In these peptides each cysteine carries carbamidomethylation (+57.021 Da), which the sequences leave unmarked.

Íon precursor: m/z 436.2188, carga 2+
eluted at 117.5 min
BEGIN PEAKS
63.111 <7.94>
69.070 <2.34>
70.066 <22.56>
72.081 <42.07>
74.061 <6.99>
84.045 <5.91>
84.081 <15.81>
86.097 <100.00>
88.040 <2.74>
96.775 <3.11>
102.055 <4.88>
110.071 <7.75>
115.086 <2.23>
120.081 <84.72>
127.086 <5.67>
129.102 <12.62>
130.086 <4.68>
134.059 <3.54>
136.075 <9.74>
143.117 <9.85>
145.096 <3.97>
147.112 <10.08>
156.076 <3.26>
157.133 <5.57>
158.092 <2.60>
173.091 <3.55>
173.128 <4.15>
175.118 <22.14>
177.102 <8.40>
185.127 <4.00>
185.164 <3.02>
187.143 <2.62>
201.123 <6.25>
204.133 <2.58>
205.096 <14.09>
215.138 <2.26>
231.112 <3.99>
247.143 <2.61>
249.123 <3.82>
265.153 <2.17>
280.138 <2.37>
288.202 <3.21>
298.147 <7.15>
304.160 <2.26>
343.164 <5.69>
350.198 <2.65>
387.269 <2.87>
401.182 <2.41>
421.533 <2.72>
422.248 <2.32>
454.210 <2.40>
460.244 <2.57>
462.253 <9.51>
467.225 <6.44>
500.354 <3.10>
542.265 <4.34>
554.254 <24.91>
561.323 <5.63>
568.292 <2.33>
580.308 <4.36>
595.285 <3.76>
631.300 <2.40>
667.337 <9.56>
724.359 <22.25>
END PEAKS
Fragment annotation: 86.097 is Imm-L/I; 120.081 is Imm-F; 554.254 is y4; 175.118 is y1; 205.096 is internal GF; 143.117 is a2; 136.075 is Imm-Y; 177.102 is internal GF-CO; 467.225 is y3; 84.045 is Imm-E-H2O; 102.055 is Imm-E; 158.092 is y1-NH3; 304.160 is y2
Top candidate: IGFSYER
Reliability: 0.90
Modified residues: none; Precursor mass error: -0.6 ppm; Intensity explained: 49%; Bonds covered: 4 of 6; Measured neutral mass: 870.423 Da

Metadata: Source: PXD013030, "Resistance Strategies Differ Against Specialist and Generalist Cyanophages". Sample details: organism: Synechococcus; treatment: cyanophage infection. Cleaved with trypsin. The instrument was Q Exactive, and the fragmentation method was HCD.